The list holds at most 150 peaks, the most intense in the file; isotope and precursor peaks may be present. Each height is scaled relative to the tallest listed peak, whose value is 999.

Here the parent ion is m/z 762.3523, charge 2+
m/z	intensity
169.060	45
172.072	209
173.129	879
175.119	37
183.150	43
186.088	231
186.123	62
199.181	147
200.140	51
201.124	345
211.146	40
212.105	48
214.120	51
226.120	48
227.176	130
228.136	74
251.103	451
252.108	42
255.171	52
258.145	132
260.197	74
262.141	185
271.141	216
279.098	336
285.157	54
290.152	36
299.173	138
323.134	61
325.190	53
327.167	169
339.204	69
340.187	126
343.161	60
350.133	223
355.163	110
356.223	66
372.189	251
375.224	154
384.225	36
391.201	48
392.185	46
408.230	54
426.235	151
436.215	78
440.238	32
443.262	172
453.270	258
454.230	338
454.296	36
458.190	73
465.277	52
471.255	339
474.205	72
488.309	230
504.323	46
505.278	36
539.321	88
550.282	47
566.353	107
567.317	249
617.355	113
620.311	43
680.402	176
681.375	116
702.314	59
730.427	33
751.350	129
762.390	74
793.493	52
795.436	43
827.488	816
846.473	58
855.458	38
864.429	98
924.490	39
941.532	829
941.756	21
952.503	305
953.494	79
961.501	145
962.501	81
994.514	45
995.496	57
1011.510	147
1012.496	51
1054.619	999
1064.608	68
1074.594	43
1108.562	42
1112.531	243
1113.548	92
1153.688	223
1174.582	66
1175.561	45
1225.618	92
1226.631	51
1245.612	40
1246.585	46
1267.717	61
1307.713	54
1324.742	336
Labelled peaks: 505.278 y4; 620.311 y5; 751.350 y6; 864.429 y7; 1011.510 y8; 1174.582 y9; 1245.612 y10; 279.098 b2; 350.133 b3; 251.103 a2; 252.108 a2 M+1
Shortlist:
1) DYAYFIMDNLMK: fairly confident, 90%
Modified residues: none | Chemical formula: C70H102N14O20S2 | Theoretical neutral mass: 1522.6836 Da | Bonds covered: 7 of 11 | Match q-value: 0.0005 | Neutral mass: 1522.690 Da | Order not shown by the fragments: D1-Y2, N9-K12
Another precursor seems to contribute: SLGNVINPLEIIDK, charge 2, m/z 762.94; its peaks: 201.124 b2; 258.145 b3; 262.141 y2; 372.189 b4; 375.224 y3; 471.255 b5; 488.309 y4; 617.355 y5; 795.436 b8; 827.488 y7; 941.532 y8; 1054.619 y9; 1153.688 y10

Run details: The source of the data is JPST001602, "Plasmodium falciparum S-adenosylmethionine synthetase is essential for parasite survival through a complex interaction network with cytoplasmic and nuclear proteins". Recorded for this sample: organism: Plasmodium falciparum; strain: NF54; extract: streptavidin pull-down of biotinylated proteins; method: nanoLC-MS/MS Orbitrap Exploris 480 DDA positive mode. Digestion was done with trypsin. MS/MS fragmentation: HCD.